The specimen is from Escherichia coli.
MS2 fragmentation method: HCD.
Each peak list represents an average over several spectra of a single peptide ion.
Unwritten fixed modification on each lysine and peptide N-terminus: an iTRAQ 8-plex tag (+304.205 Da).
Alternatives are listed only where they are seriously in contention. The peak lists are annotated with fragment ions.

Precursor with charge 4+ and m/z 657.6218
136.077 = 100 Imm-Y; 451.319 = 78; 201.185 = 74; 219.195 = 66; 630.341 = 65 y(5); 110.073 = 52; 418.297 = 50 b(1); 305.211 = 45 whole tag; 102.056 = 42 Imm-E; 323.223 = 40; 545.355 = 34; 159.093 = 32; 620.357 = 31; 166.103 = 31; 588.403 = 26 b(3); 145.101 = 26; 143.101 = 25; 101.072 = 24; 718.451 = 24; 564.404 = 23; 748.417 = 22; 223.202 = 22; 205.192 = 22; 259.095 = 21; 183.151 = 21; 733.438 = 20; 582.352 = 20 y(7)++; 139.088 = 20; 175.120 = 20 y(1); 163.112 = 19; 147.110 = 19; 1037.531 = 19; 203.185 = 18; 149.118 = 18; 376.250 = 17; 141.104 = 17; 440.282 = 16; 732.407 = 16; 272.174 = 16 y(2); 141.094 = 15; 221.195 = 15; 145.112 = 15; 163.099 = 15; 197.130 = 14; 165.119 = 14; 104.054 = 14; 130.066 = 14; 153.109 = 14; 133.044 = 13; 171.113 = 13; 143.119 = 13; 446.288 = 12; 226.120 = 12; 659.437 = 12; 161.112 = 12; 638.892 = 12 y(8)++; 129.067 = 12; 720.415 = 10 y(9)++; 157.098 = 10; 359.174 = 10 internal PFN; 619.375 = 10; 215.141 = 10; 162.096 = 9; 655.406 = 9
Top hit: LGLEIGADDYITKPFNPR [90%]
Monoisotopic mass: 2626.4580 Da
Share of listed intensity explained: 27%
Bonds covered: 8 of 17
From protein: Aerobic respiration control protein ArcA (arcA, P0A9Q1)
Residues: 91-108
Protein's organism: Escherichia coli